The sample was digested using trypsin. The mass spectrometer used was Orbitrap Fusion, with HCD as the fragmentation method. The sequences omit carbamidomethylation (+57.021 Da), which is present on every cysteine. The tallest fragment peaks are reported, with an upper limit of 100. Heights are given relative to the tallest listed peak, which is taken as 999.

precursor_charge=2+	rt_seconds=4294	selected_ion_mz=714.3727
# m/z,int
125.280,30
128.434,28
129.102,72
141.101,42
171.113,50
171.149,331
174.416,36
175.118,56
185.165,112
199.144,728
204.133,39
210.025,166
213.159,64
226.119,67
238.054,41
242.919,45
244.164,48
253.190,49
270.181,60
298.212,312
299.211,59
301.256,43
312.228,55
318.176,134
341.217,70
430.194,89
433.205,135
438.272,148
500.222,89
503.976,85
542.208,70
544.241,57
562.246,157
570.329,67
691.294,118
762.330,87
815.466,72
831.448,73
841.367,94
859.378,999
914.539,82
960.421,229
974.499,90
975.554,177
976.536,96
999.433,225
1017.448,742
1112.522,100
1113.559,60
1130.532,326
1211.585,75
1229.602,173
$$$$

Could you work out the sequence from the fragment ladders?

The neutral mass calculated from the precursor m/z 714.3727 and charge 2+ is 1426.731 Da.

Start at 19.018 (water plus a proton) and follow the y series from the C-terminus:
y2 204.133: +185.115 = a gap (could be G + K, in either order)
y ion 318.176: +114.043 = maybe N, or G + G
y ion 433.205: +115.029 = D
y ion 562.246: +129.041 = E
y ion 691.294: +129.048 = E
y ion 762.330: +71.036 = A
y ion 859.378: +97.048 = P
y ion 960.421: +101.043 = T
y ion 1017.448: +57.027 = G
y ion 1130.532: +113.084 = L/I
y ion 1229.602: +99.070 = V
Difference between MH+ and the last y ion: 198.14 = maybe V + V

The b series is read from the N-terminus and starts from a proton (1.007):
b2 199.144: +198.137 = maybe V + V
b3 298.212: +99.068 = V

So far the sequence reads (198.137 Da)VLGTPAEED(114.043 Da)(185.115 Da), with masses in place of the unread parts. L = Leu or Ile.

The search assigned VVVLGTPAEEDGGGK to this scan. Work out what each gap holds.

Gap 198.137 -> VV (198.137)
Gap 114.043 -> GG (114.043)
Gap 185.115 -> GK (185.116)
Whole peptide: calculated 1426.730 Da, measured 1426.731.

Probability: 0.99
Labelled peaks: 129.102: y(1)-H2O; 171.113: int LG; 171.149: a(2); 185.165: int VL-CO; 199.144: b(2); 204.133: y(2); 213.159: int VL; 270.181: int VLG; 298.212: b(3); 312.228: int VVL; 318.176: y(4); 430.194: y(9)(2+); 433.205: y(5); 500.222: y(11)-H2O(2+); 542.208: int PAEED; 544.241: y(6)-H2O; 562.246: y(6); 691.294: y(7); 762.330: y(8); 841.367: y(9)-H2O; 859.378: y(9); 960.421: y(10); 999.433: y(11)-H2O; 1017.448: y(11); 1112.522: y(12)-H2O; 1130.532: y(12); 1211.585: y(13)-H2O; 1229.602: y(13)